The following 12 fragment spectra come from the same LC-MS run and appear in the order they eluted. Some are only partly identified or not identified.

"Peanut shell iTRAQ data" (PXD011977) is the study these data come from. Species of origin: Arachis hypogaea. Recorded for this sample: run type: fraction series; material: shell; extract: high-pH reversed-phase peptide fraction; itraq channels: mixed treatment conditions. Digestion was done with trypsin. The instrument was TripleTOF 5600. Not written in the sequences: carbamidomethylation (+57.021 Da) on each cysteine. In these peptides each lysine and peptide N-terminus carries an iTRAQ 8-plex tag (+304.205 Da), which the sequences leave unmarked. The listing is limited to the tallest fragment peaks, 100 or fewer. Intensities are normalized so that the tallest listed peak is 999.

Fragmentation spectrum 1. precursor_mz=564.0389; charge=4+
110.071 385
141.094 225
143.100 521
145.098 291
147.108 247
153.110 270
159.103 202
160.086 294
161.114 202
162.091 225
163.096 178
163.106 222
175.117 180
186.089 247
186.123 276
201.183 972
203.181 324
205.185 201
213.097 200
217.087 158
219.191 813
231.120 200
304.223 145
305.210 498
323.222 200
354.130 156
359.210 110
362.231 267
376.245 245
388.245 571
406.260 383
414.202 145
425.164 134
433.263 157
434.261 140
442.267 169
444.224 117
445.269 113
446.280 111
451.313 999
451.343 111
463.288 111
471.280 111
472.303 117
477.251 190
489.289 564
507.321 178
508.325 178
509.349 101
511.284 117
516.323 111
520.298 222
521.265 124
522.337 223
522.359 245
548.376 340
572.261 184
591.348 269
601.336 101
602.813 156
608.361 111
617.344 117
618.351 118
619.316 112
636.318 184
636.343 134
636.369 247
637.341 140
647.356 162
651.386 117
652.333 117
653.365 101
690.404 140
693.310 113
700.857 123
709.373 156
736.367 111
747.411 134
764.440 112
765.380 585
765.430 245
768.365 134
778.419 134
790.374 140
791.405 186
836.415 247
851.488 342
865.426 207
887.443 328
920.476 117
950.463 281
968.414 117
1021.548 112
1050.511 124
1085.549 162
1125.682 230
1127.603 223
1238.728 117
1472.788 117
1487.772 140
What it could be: {"TTEEANVTDHSNQAK": "confident, 98%"}
Theoretical neutral mass: 2252.1494 Da
Explained intensity: 28%
Stretches of unproven order: T2-E3, T8-H10, N12-Q13
Fragment annotation:
mz,ion
110.07,immonium H
305.21,intact tag
406.26,b_1
451.31,y_1
489.29,b_2-H2O
522.36,y_2
602.81,y_8^2
608.36,a_3
618.35,b_3-H2O
636.34,b_3
652.33,y_9^2
693.31,b_10-NH3^2
700.86,y_10-NH3^2
709.37,y_10^2
736.37,y_11-NH3^2
747.41,y_4-NH3
764.44,y_4
765.38,b_4
836.42,b_5
851.49,y_5
865.43,y_13-NH3^2
950.46,b_6
1085.55,y_7-H2O

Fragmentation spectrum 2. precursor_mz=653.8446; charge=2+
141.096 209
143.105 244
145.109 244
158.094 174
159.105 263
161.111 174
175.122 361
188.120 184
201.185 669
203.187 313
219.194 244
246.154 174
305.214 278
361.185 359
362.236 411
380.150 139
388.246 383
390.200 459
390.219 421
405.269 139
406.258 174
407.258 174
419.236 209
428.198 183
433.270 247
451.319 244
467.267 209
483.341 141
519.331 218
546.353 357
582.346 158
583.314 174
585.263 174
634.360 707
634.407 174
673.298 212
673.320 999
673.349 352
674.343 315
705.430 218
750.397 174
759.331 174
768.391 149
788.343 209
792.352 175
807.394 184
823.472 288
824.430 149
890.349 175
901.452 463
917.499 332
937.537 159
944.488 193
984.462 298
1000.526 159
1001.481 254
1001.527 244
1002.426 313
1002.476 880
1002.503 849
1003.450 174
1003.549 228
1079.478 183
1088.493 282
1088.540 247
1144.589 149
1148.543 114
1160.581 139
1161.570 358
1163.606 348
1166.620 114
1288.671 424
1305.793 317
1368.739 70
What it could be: {"TIDAPDQSR": "leaning, 65%"}
Fragment annotation:
mz,ion
158.09,y_1-NH3
175.12,y_1
390.20,y_3
406.26,b_1
585.26,y_5-NH3
634.36,b_3
673.32,y_6
788.34,y_7
901.45,y_8
917.50,b_6

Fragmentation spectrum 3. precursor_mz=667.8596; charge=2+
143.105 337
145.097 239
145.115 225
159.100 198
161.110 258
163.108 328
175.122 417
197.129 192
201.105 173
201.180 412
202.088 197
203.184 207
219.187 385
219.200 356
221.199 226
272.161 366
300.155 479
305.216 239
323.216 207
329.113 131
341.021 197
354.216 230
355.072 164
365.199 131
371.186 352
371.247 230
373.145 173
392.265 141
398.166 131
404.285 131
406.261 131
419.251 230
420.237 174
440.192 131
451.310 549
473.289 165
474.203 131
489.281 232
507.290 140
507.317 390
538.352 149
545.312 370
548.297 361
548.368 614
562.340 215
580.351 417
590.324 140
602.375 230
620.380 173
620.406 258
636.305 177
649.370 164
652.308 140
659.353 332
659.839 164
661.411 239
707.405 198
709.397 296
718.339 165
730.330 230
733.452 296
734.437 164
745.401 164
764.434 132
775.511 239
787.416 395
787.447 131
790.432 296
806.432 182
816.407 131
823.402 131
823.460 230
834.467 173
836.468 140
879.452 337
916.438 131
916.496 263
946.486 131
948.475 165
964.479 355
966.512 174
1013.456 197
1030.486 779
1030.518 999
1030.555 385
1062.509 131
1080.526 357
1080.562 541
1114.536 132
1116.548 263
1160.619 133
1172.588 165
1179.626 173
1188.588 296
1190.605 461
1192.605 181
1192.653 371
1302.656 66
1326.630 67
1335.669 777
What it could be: unidentified

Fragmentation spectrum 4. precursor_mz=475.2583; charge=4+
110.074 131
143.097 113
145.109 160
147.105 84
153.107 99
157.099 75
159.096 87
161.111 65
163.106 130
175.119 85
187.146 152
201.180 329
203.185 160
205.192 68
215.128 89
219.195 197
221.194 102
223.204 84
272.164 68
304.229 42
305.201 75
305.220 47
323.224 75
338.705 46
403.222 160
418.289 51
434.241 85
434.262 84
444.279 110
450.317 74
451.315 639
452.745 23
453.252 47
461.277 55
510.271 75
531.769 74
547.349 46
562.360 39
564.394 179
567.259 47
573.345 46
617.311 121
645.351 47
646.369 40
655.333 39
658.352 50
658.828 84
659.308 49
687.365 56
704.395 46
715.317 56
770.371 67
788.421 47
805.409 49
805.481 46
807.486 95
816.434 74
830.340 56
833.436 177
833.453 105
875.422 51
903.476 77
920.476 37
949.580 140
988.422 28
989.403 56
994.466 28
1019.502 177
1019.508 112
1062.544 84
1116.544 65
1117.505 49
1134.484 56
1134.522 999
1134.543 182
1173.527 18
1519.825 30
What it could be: {"RENEADDVTLK": "fairly confident, 95%"}
Theoretical neutral mass: 1897.0366 Da
Explained intensity: 23%
Stretches of unproven order: R1-N3
Fragment annotation:
mz,ion
451.32,y_1
452.75,b_5^2
562.36,a_2
564.39,y_2
617.31,b_8^2
658.83,b_9-H2O^2
659.31,b_9-NH3^2
687.37,b_3-NH3
704.40,b_3
833.44,b_4
1019.51,b_6
1116.54,b_7-H2O
1117.51,b_7-NH3
1134.54,b_7

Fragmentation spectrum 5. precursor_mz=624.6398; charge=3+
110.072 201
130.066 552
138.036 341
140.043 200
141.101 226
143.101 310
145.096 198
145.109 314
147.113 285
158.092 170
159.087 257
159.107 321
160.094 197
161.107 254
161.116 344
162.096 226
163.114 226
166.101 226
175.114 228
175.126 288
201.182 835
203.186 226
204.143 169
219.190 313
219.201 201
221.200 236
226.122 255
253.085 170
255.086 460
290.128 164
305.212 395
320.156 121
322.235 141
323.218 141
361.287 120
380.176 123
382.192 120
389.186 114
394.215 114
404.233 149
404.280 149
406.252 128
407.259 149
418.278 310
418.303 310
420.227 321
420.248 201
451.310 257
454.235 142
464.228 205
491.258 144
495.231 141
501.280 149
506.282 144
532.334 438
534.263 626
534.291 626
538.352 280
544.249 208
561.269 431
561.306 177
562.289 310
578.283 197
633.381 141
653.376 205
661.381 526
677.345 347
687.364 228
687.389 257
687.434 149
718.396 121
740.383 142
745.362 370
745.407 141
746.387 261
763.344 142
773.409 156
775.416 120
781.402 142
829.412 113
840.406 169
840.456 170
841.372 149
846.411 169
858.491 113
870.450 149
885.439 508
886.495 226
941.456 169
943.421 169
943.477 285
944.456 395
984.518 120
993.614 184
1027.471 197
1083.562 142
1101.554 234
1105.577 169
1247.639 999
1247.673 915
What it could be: no confident match

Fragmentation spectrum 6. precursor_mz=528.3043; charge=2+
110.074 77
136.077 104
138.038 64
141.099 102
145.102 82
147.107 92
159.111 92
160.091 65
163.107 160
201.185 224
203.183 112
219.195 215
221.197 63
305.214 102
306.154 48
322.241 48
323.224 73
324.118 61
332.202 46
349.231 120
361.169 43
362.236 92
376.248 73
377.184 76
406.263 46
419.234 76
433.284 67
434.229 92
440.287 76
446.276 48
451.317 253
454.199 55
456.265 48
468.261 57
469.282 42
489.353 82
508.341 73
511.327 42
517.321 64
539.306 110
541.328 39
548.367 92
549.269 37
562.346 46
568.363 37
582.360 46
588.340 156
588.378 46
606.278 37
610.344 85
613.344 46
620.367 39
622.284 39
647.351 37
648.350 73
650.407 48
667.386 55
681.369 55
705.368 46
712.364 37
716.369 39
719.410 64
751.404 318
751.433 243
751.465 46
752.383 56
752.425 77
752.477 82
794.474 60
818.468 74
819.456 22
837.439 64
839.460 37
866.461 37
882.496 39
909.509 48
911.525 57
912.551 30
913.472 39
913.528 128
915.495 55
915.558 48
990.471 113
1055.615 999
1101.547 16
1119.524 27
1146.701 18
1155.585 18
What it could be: {"YAAALSR": "doubtful, 35%"}
Fragment annotation:
mz,ion
136.08,immonium Y
440.29,a_1
446.28,y_4
539.31,b_2
582.36,a_3
588.34,y_6
610.34,b_3
681.37,b_4
794.47,b_5

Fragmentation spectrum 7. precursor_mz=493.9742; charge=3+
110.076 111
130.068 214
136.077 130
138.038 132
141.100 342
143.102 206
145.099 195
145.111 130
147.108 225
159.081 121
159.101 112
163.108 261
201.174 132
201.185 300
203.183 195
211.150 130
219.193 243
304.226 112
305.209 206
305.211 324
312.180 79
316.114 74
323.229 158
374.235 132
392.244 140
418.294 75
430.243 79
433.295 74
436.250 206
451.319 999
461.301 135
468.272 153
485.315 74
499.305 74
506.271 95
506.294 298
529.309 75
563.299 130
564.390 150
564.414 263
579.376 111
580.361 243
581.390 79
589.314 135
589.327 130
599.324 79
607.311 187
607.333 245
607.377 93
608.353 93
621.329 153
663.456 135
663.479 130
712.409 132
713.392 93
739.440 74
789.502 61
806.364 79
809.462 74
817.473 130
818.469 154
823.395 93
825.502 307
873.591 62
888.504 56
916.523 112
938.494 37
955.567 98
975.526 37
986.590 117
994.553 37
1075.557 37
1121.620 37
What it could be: {"SNTPLVLK": "leaning, 70%"}
Fragment annotation:
mz,ion
305.21,intact tag
392.24,b_1
451.32,y_1
506.29,b_2
589.33,b_3-H2O
607.33,b_3
663.48,y_3
817.47,b_5
873.59,y_5
916.52,b_6

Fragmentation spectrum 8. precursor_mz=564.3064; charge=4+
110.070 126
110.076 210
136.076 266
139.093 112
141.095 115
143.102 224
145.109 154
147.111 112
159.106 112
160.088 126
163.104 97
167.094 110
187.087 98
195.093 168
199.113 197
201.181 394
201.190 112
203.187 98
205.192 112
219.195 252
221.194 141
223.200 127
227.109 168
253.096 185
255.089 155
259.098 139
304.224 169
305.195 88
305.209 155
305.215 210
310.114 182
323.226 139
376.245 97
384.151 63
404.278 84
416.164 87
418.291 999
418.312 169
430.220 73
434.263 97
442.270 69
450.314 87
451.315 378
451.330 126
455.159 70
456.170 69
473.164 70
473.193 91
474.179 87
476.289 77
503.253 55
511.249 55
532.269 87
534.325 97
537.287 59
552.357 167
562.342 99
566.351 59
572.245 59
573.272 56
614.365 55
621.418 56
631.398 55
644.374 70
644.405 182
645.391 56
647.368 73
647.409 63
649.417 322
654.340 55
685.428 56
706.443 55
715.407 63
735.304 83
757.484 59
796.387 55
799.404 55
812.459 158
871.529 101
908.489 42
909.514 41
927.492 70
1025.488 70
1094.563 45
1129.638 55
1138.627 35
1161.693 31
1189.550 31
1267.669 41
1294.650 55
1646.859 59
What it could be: {"LPELNVYGHDYPTK": "fairly confident, 85%"}
Theoretical neutral mass: 2253.2255 Da
Explained intensity: 27%
Protein match: UDP-glucose 4-epimerase (Ahy_B03g064029, A0A444ZYH1)
Stretches of unproven order: P2-L4, V6-H9, D10-Y11
Fragment annotation:
mz,ion
110.07,immonium H
136.08,immonium Y
305.21,intact tag
310.11,int. GHD
418.29,b_1
451.32,y_1
552.36,y_2
631.40,y_3-H2O
649.42,y_3
757.48,b_4
871.53,b_5
909.51,y_5-H2O
927.49,y_5

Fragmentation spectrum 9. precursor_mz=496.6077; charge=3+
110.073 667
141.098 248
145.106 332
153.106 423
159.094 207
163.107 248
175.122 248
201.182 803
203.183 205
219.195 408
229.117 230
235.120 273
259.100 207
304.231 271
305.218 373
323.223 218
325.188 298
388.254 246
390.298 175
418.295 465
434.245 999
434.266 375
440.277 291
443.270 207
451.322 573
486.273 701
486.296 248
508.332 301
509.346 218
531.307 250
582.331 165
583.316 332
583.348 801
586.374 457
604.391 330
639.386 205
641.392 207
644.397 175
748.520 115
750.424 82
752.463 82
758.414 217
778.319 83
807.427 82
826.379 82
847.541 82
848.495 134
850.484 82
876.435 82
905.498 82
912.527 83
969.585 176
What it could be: no reliable match

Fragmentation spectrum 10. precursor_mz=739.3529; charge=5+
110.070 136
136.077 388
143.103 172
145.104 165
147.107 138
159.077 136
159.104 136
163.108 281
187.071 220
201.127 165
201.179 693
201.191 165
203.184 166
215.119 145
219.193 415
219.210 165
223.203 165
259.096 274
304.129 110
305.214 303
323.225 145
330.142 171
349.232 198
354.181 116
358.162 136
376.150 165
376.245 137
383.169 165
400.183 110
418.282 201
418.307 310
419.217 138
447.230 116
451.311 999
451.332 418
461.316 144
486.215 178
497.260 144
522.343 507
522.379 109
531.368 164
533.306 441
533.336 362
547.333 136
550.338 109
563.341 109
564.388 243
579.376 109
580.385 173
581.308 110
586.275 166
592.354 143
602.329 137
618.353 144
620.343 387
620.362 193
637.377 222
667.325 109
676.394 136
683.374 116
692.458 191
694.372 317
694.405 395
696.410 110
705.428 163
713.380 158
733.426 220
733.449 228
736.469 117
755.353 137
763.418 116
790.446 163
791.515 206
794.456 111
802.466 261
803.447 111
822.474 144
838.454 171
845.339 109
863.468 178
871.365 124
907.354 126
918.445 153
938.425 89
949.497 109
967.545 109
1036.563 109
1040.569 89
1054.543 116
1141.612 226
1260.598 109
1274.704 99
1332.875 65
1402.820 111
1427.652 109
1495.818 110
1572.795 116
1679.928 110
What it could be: no peptide assigned

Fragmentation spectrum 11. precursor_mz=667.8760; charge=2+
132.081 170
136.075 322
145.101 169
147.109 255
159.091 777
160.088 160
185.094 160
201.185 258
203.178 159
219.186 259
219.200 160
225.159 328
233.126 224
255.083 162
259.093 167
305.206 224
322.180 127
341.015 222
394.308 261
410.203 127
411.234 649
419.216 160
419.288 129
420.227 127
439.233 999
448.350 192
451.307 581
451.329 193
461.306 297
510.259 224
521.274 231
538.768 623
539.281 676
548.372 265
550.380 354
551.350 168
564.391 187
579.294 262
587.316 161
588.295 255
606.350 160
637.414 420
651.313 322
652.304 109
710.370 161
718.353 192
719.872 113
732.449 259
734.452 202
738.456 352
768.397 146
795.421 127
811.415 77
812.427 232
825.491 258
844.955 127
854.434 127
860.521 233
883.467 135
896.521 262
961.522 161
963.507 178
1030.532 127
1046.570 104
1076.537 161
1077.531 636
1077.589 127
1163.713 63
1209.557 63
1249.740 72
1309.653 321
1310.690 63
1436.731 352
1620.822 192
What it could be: no confident match

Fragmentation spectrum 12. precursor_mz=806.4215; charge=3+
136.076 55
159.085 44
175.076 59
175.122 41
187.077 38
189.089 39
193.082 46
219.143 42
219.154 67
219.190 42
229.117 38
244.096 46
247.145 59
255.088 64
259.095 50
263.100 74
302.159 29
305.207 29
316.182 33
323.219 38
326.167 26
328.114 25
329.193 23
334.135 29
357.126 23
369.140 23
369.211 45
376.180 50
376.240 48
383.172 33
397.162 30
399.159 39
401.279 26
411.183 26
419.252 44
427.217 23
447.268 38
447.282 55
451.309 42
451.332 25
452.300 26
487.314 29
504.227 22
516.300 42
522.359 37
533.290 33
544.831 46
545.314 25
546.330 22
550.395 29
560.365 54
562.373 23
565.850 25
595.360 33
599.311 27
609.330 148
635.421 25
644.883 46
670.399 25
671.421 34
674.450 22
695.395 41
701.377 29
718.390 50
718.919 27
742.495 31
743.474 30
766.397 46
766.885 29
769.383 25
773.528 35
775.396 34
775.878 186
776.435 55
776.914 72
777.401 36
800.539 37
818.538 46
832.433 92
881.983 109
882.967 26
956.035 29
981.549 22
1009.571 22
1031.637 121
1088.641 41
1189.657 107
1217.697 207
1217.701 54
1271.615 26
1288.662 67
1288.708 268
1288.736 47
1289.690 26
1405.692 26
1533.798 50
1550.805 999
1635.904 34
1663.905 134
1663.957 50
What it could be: unknown